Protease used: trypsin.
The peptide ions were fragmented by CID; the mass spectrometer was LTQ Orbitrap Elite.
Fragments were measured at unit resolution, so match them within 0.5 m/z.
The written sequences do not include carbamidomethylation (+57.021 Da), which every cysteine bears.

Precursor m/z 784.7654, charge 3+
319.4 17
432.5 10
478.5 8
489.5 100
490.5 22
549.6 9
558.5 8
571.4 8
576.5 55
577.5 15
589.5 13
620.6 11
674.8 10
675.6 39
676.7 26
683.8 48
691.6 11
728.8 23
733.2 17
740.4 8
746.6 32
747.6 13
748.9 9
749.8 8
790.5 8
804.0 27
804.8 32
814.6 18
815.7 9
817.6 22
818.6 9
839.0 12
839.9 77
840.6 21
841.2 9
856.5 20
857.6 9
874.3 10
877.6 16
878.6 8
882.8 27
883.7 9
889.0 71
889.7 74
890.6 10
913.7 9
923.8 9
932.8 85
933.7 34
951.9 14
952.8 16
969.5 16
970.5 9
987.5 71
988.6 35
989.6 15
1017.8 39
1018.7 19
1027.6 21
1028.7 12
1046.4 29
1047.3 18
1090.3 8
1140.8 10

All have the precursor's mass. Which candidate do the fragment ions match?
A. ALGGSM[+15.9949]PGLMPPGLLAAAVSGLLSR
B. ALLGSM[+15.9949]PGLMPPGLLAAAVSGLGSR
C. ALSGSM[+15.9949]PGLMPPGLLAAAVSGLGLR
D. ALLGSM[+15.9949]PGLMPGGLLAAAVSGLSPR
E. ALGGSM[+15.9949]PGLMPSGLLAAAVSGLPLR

It is B, ALLGSM[+15.9949]PGLMPPGLLAAAVSGLGSR. Tally of matched b and y ions: 3 for A, 16 for B, 4 for C, 10 for D and 4 for E.

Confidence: 0.98
Identified fragments: y3 = 319.4, y4 = 432.5, y5 = 489.5, y5 M+1 = 490.5, b6-H2O = 571.4, y6 = 576.5, y6 M+1 = 577.5, b6 = 589.5, y7 = 675.6, y15++ = 683.8, b15++ = 733.2, y8 = 746.6, y8 M+1 = 747.6, y16++ = 748.9, b17++ = 804.0, y9 = 817.6, y9 M+1 = 818.6, b18++ = 839.9, b9 = 856.5, b9 M+1 = 857.6, y19++ = 882.8, b19++ or y10 = 889.0, b20-H2O++ = 923.8, b20++ = 932.8, b10 = 987.5, b10 M+1 = 988.6, b22++ = 1017.8, b23++ = 1046.4